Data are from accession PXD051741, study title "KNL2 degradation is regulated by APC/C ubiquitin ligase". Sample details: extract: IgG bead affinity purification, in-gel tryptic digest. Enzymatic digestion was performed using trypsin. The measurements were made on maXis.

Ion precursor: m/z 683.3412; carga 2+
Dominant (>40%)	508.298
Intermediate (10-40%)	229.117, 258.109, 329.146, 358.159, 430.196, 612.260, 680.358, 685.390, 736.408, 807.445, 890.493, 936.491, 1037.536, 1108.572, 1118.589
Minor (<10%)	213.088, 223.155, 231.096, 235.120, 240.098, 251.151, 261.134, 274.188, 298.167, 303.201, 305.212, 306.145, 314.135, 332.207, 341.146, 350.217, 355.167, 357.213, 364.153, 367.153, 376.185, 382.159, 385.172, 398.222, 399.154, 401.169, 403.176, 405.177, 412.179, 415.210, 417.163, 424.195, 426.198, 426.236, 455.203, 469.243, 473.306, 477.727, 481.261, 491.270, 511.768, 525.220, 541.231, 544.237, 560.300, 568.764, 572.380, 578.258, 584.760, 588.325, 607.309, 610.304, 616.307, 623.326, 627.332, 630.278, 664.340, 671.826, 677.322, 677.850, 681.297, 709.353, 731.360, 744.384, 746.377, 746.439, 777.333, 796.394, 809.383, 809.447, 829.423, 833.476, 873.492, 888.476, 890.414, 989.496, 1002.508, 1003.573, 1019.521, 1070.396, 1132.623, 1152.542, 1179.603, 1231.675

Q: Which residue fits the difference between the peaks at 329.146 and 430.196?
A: The residue matching the gap of 101.050 is threonine (T), residue mass 101.048.

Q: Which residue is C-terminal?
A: R, that is, arginine.

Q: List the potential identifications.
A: DAAATEALDPHVR, probability 99%

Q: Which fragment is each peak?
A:
internal DP 213.088
internal LD 229.117
internal TE 231.096
internal PH 235.120
b3-H2O 240.098
b3 258.109
y2 274.188
b4 329.146
b5-H2O 412.179
b5 430.196
y4-NH3 491.270
y4 508.298
b6-H2O 541.231
b7-H2O 612.260
y5 623.326
b7 630.278
y6 736.408
y7 807.445
y8 936.491
y9-H2O 1019.521
y9 1037.536
y10 1108.572
y11 1179.603

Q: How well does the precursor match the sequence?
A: Theoretical m/z = 683.3415, thus error = -0.4 ppm.